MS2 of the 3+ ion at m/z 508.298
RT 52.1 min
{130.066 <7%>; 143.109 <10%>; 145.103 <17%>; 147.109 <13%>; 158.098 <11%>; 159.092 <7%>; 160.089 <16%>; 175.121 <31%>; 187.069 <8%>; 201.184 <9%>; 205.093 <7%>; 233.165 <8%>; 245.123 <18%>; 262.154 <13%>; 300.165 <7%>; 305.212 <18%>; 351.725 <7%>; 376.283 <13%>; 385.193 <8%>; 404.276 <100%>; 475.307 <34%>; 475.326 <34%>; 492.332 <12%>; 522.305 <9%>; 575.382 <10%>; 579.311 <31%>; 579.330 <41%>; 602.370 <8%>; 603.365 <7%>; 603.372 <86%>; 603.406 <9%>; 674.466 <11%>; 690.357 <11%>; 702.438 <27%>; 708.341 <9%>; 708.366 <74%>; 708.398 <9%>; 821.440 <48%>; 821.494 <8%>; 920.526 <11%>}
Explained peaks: 175.12 (y1), 262.15 (y2), 522.31 (y4), 579.33 (y5), 708.37 (y6), 821.44 (y7), 920.53 (y8), 404.28 (b1), 475.33 (b2), 603.37 (b3), 702.44 (b4), 245.12 (y2-NH3), 690.36 (y6-H2O), 376.28 (a1), 575.38 (a3), 305.21 (intact tag)
What it could be:
* (itraq8)-VAQVLEGFISR (high)
Elemental formula: C62[13C]7H115N18[15N]O19
Monoisotopic mass: 1521.8822 Da
Bonds covered: 9 of 10
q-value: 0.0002
Observed mass: 1521.872 Da

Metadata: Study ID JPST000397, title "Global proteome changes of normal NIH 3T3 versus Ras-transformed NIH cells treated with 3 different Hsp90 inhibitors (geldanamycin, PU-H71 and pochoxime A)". Sample: Mus musculus. Recorded for this sample: material: cultured fibroblast cells; time: 24 h treatment; medium: DMEM with 10% fetal bovine serum; mixed in run: normal NIH-3T3 and Ras-transformed NIH-3T3 cells treated with vehicle (DMSO), geldanamycin, PU-H71 or pochoxime A. Proteins were subjected to digestion with trypsin. Instrument of acquisition: TripleTOF 5600.